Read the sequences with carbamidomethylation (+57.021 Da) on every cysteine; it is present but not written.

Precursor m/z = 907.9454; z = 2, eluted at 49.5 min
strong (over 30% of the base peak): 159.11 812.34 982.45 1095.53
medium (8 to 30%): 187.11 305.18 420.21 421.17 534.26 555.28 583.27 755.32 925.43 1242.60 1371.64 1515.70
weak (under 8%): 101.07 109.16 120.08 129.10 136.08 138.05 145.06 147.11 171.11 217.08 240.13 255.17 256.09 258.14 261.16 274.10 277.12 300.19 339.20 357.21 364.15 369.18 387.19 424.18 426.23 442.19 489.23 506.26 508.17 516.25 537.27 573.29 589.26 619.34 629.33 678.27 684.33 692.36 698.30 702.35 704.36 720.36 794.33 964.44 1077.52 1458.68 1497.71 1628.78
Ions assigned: 147.11 y1; 305.18 y3; 420.21 y4; 583.27 y5; 698.30 y6; 755.32 y7; 812.34 y8; 925.43 y9; 982.45 y10; 1095.53 y11; 1242.60 y12; 1371.64 y13; 1458.68 y14; 1515.70 y15; 1628.78 y16; 187.11 b2; 300.19 b3; 357.21 b4; 573.29 b6; 720.36 b7; 129.10 y1-H2O; 794.33 y8-H2O; 964.44 y10-H2O; 1077.52 y11-H2O; 339.20 b4-H2O; 426.23 b5-H2O; 555.28 b6-H2O; 702.35 b7-H2O; 159.11 a2; 692.36 a7; 145.06 internal-GS; 171.11 internal-IG; 217.08 internal-SE; 240.13 internal-IGS-H2O; 256.09 internal-GSE-H2O; 258.14 internal-IGS; 261.16 internal-FI; 274.10 internal-GSE; 277.12 internal-EF; 364.15 internal-SEF; 387.19 internal-IGSE; 421.17 internal-GSEF; 120.08 immonium F; 136.08 immonium Y
Putative IDs:
- SVIGSEFIGIGGDYDGTK	confident, 99%
PTMs: none | Formula: C80H123N19O29 | Calculated monoisotopic mass: 1813.8734 Da | Intensity explained: 87% | Species: Mus musculus

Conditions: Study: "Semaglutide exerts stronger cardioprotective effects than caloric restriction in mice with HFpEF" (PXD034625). Origin (species): Mus musculus. Aged female mice were fed a high-fat diet with angiotensin II infusion to model HFpEF, then treated with semaglutide, vehicle or pair feeding, and compared with chow controls. Left ventricle and plasma proteomes were measured. Sample details: material: blood plasma. Digestion: trypsin. Note that fragmentation was by HCD.